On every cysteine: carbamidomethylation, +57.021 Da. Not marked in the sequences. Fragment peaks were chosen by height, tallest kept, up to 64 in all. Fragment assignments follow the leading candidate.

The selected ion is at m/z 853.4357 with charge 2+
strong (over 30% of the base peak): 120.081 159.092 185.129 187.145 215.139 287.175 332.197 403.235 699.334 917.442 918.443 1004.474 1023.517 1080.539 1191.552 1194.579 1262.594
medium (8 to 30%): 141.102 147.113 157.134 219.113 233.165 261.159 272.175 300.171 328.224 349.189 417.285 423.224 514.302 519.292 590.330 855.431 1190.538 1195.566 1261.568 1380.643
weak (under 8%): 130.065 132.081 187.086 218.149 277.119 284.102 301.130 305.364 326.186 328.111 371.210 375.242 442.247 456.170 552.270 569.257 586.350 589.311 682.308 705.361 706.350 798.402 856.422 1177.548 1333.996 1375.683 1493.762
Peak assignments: 147.113: y1+ +K, 218.149: y2+ +A, 349.189: y3+ +M, 519.292: y5+ +GI, 590.330: y6+ +A, 705.361: y7+ +D, 917.442: y9+ +PD, 1004.474: y10+ +S, 1190.538: y11+ +W, 1261.568: y12+ +A, 185.129: b2+ +IA, 332.197: b3+ +F, 157.134: a2+, 328.111: internal PDD, 403.235: internal AFIA, 456.170: internal PDDAG, 569.257: internal PDDAGI, 120.081: imm. F, 159.092: imm. W
Plausible peptides:
* IAFIAWSPDDAGIMAK, 0.99
Chemical formula: C79H120N18O22S
Theoretical neutral mass: 1704.8545 Da
Bond coverage: 12 of 15
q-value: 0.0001
Observed mass: 1704.857 Da
Residues the ladder does not order: I1-A2, P8-D9, G12-I13

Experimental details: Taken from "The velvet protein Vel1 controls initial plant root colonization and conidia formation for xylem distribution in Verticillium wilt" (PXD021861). organism=Verticillium dahliae JR2. The sample: strain: JR2; material: mycelium; medium: potato dextrose medium; time: 72 h growth; extract: GFP-Trap affinity pull-down. enzyme=trypsin. The mass spectrometer was Q Exactive HF. Processing: isotope clusters collapsed and converted to charge 1; other peaks left as measured.